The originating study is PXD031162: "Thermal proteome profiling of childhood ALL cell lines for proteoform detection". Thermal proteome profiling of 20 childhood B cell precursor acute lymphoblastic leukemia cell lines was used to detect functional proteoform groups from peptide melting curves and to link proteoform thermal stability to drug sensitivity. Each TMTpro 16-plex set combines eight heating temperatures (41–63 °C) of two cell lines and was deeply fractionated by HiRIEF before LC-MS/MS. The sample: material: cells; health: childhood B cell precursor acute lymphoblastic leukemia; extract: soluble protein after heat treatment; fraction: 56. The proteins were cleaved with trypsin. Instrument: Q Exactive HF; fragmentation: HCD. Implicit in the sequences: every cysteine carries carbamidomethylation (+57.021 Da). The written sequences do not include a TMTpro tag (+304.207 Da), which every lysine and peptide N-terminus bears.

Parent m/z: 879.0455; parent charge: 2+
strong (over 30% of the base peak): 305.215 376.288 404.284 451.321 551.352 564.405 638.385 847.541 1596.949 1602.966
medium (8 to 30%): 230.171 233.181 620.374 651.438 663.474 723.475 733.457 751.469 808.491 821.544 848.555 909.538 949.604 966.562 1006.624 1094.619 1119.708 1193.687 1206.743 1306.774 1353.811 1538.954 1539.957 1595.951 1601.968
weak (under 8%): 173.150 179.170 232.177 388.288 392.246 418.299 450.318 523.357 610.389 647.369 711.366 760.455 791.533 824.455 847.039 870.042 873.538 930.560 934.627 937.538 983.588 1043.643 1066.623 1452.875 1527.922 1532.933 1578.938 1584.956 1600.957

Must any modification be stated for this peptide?
Nope.

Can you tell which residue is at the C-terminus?
Residue: lysine (K).

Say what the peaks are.
whole tag (305.215), a1 (376.288), b1 (404.284), y1 (451.321), a2 (523.357), b2 (551.352), y2 (564.405), a3 (610.389), b3-H2O (620.374), b3 (638.385), y3 (663.474), a4 (723.475), b4-H2O (733.457), b4 (751.469), y4 (791.533), b5 (808.491), y5 (848.555), precursor-H2O++ (870.042), b6 (909.538), y6 (949.604), b7 (966.562), y7 (1006.624), a8 (1066.623), b8 (1094.619), y8 (1119.708), b9 (1193.687), y9 (1206.743), b10 (1306.774), y10 (1353.811)

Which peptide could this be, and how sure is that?
VFSLGTGQVIK
Match probability: 99%
Close rivals: none

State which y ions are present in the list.
y1, y2, y3, y4, y5, y6, y7, y8, y9 and y10.

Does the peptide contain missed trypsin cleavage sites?
No.

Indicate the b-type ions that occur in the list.
b1, b2, b3, b4, b5, b6, b7, b8, b9 and b10.

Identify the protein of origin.
Peptidyl-prolyl cis-trans isomerase FKBP2 (FKBP2, P26885), residues 77 to 87.